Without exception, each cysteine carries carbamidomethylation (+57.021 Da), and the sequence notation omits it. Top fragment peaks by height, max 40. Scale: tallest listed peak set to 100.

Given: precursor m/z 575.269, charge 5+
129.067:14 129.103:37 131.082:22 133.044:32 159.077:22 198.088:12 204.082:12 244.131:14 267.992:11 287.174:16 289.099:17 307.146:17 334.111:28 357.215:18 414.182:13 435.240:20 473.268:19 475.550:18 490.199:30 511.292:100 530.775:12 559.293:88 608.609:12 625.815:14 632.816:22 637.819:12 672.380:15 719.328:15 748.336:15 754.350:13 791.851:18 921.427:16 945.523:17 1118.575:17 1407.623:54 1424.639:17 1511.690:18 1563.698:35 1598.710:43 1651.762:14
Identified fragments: 435.24 y3, 945.52 y9, 473.27 y9++, 530.78 y10++, 632.82 y12++, 1424.64 y13, 475.55 y13+++, 1511.69 y14, 1598.71 y15, 921.43 y18++, 357.22 b3, 559.29 b5, 672.38 b6, 637.82 b13++, 129.10 y1-H2O, 1407.62 y13-NH3, 129.07 internal AG, 131.08 internal AS-CO, 159.08 internal AS, 244.13 internal KD, 289.10 internal CAG, 133.04 immonium C(cam)
Candidate: IKDAMICAGASGVSSCM(ox)GDSGGPLVCKK
Chance of being right: 90%
Next best: none
PTMs: oxidation on M17
Calculated monoisotopic mass: 2871.3057 Da
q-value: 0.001
Observed mass: 2871.309 Da

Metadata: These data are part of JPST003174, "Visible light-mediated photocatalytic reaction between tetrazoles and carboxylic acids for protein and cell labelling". The proteins underwent trypsin digestion. Fragmentation mode: HCD.